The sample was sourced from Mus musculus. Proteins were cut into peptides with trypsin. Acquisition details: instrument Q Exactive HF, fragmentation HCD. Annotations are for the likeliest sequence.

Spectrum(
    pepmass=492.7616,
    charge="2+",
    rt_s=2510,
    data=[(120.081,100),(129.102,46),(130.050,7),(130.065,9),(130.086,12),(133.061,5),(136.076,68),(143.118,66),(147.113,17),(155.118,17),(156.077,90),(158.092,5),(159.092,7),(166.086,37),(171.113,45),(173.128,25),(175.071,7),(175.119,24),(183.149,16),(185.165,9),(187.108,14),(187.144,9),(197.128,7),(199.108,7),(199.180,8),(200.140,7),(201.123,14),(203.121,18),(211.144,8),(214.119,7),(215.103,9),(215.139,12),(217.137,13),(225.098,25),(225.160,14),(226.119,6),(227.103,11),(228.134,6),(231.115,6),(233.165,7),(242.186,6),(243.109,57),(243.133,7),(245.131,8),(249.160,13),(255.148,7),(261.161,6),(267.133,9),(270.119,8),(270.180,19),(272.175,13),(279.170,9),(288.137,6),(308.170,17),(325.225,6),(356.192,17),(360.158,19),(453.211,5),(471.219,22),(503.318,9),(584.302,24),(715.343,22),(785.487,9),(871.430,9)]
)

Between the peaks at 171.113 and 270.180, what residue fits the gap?
Gap 99.067: valine (V), residue mass 99.068.

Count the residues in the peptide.
Peptide length = 9 residues.

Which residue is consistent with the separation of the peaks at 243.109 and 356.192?
Gap 113.083: leucine or isoleucine (L/I), residue mass 113.084.

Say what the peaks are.
| m/z | ion |
|---|---|
| 156.077 | y1 +H |
| 243.109 | y2 +S |
| 356.192 | y3 +L |
| 471.219 | y4 +D |
| 584.302 | y5 +I |
| 715.343 | y6 +M |
| 871.430 | y8 +GV |
| 171.113 | b2 +LG |
| 270.180 | b3 +V |
| 225.098 | y2-H2O |
| 453.211 | y4-H2O |
| 143.118 | a2 |
| 242.186 | a3 |
| 288.137 | internal GVM |
| 360.158 | internal MID |

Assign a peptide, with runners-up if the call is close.
LGVMIDLSH, very high, 99%

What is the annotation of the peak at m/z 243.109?
The peak at m/z 243.109 is the ion y2, which here means the last 2 residues (SH), charge 1+.

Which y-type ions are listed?
y1, y2, y3, y4, y5, y6 and y8.